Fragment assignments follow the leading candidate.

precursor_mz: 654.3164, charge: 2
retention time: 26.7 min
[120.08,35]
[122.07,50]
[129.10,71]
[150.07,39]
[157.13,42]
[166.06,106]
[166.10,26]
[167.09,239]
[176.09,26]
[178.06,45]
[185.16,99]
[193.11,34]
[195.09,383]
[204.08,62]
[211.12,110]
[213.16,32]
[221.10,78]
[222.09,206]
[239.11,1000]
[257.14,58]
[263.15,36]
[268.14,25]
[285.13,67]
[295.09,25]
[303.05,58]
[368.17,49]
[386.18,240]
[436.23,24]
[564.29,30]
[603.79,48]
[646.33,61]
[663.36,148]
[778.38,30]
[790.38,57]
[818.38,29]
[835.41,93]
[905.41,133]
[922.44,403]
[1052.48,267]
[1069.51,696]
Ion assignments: {"y3": 436.23, "y4": 564.29, "y5": 663.36, "y6": 778.38, "y7": 835.41, "y8": 922.44, "y9": 1069.51, "y10^2+": 603.79, "b2": 239.11, "b3": 386.18, "y5-NH3": 646.33, "y7-NH3": 818.38, "y8-NH3": 905.41, "y9-NH3": 1052.48, "b2-H2O": 221.10, "b3-H2O": 368.17, "a2": 211.12, "int. HF-CO": 257.14, "int. HF": 285.13, "F immonium": 120.08}
ID: THFSGDVQRFN
Confidence: highly likely, 90%
Calculated mass: 1306.6054 Da
Precursor mass error: +9.8 ppm
Matched intensity: 68%
Backbone bonds with an ion: 8 of 10
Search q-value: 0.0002
Cleavage: one end was not made by the enzyme
Order not fixed by the main ion series: R9-N11

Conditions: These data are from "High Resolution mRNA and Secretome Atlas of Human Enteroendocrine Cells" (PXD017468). Material from Homo sapiens was analysed. Experimental condition: material: organoid conditioned medium; treatment: forskolin; dose: 10 µM; time: 24 h secretion after 5 days differentiation; extract: 10 kDa filtrate, endogenous peptides. Proteins were proteolysed with trypsin. Tandem mass spectra were obtained on Q Exactive HF by means of HCD fragmentation.